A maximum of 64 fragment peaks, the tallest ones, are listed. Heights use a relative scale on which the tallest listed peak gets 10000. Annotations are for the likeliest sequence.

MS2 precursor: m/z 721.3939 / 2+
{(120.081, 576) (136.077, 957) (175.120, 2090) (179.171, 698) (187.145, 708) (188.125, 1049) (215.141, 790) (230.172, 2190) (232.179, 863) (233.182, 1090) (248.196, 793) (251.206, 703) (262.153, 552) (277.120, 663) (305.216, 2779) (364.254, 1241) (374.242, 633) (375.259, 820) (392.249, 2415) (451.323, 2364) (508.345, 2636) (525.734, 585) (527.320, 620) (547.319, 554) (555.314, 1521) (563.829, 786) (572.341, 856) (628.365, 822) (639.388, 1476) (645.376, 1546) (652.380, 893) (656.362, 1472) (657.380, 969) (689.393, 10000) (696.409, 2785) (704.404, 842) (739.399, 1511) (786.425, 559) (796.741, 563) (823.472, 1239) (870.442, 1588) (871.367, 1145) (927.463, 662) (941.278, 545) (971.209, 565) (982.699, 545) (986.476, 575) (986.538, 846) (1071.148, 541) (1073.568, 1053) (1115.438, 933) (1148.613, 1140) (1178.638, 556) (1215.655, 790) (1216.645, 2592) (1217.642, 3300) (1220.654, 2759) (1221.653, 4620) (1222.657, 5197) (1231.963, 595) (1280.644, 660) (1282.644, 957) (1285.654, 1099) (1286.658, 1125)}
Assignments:
689.393 → parent-CH4SO++
305.216 → intact tag
508.345 → y2
392.249 → b1
451.323 → y1
870.442 → y5-NH3
555.314 → b2
739.399 → b4-CH4SO
639.388 → y3
656.362 → b3
364.254 → a1
823.472 → y5-CH4SO
136.077 → Y immonium
986.538 → y6-CH4SO
628.365 → a3
927.463 → b6-CH4SO
527.320 → a2
786.425 → y4
Leading candidate: (+304.21)-SYTM(+15.99)MGK(+304.21) (95%)
Modifications: a TMTpro tag on the N-terminus, oxidation on M4 and a TMTpro tag on K7
Molecular formula: C50[13C]14H106N10[15N]4O18S2
Theoretical neutral mass: 1440.7602 Da
Precursor error: +9.0 ppm
Backbone bonds with an ion: 6 of 6
Neutral mass: 1440.773 Da

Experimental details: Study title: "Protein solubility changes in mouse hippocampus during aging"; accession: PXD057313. Source organism: Mus musculus. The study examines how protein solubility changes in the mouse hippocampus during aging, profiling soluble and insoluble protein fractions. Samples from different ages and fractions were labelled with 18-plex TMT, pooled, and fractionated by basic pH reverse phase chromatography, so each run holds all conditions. Sample conditions: run type: fraction series; material: hippocampus; fraction: 11. Digest: trypsin. Run on Orbitrap Exploris 480, fragmented with HCD.